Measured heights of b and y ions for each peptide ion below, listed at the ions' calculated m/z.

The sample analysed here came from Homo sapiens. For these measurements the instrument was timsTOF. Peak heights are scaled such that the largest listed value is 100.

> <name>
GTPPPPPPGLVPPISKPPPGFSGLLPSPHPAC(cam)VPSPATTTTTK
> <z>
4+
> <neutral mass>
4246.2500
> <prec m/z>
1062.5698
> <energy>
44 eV
  256.129	100 = b3
  644.340	69 = b7
  1004.526	55 = y10
  1010.567	71 = b11
  1212.615	72 = y24++
END

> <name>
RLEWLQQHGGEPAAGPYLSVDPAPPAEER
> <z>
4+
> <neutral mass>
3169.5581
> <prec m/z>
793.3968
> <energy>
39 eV
  301.151	41 = y5++
  349.677	64 = y6++
  433.722	49 = y8++
  504.241	16 = y4
  585.314	34 = b4
  601.294	41 = y5
  667.834	54 = b11++
  698.347	100 = y6
  722.359	19 = y13++
  751.879	49 = b13++
  769.384	7 = y7
  787.397	53 = b14++
  799.396	14 = y15++
  815.908	44 = b15++
  826.457	31 = b6
  866.437	71 = y8
  945.966	25 = b17++
  981.464	37 = y9
  983.481	13 = y19++
  1002.508	37 = b18++
  1080.532	32 = y10
END

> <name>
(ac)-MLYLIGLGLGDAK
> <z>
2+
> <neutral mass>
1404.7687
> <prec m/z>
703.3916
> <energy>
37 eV
  287.142	33 = b2
  390.198	71 = y4
  450.206	100 = b3
  560.304	57 = y6
  563.290	57 = b4
  673.388	79 = y7
  676.374	52 = b5
  730.409	52 = y8
  733.395	9 = b6
  843.493	29 = y9
  956.578	9 = y10
  1119.641	57 = y11
END

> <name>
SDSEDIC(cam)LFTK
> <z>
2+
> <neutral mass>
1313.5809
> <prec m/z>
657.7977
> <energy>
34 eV
  203.066	14 = b2
  248.160	9 = y2
  290.098	25 = b3
  395.229	79 = y3
  419.141	17 = b4
  508.313	51 = y4
  534.168	57 = b5
  647.252	12 = b6
  668.344	100 = y5
  781.428	81 = y6
  807.283	19 = b7
  896.455	46 = y7
  1025.497	29 = y8
  1067.435	5 = b9
  1112.529	18 = y9
END

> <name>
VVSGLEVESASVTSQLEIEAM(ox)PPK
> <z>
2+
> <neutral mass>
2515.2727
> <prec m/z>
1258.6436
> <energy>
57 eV
  488.254	86 = y4
  559.291	100 = y5
  585.324	78 = b6
  1058.536	50 = b11
  1258.635	71 = y11
  1258.652	74 = b13
END

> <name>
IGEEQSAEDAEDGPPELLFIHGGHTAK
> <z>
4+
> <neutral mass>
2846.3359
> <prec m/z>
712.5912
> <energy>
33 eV
  300.155	65 = b3
  429.198	63 = b4
  456.257	24 = y4
  540.801	36 = y10++
  557.257	42 = b5
  570.299	51 = y6
  644.289	41 = b6
  707.358	81 = y7
  710.391	68 = y13++
  715.326	76 = b7
  758.917	60 = y14++
  787.428	58 = y15++
  820.442	9 = y8
  844.368	27 = b8
  844.941	100 = y16++
  909.463	73 = y17++
  944.981	26 = y18++
  959.395	98 = b9
  967.511	31 = y9
  1030.432	20 = b10
  1274.502	40 = b12
END

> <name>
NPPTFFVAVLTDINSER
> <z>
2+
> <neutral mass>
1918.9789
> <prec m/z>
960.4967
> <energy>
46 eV
  505.237	100 = y4
  618.321	11 = y5
  704.340	63 = b6
  733.348	42 = y6
  803.409	87 = b7
  834.395	44 = y7
  947.479	59 = y8
  973.514	13 = b9
  1046.548	83 = y9
  1117.585	88 = y10
  1216.653	35 = y11
  1302.673	25 = b12
  1510.790	61 = y13
END

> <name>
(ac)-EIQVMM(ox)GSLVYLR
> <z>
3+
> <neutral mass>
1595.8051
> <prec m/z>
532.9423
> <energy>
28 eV
  451.266	54 = y3
  477.758	90 = y8++
  543.278	100 = y9++
  592.812	63 = y10++
  954.508	45 = y8
  1085.548	18 = y9
  1184.617	40 = y10
END

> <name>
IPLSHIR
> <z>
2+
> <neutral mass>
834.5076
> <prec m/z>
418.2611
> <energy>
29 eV
  211.144	14 = b2
  288.203	6 = y2
  324.228	14 = b3
  425.262	17 = y3
  512.294	100 = y4
  548.319	20 = b5
  625.378	73 = y5
  661.403	9 = b6
  722.431	13 = y6
END

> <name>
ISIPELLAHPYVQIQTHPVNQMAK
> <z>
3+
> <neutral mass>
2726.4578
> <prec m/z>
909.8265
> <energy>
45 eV
  591.292	62 = y5
  633.835	59 = y11++
  653.387	100 = b6
  787.413	96 = y7
  877.456	44 = y15++
  945.986	93 = y16++
  974.567	33 = b9
  1038.046	100 = y18++
  1094.588	17 = y19++
  1153.578	41 = y10
END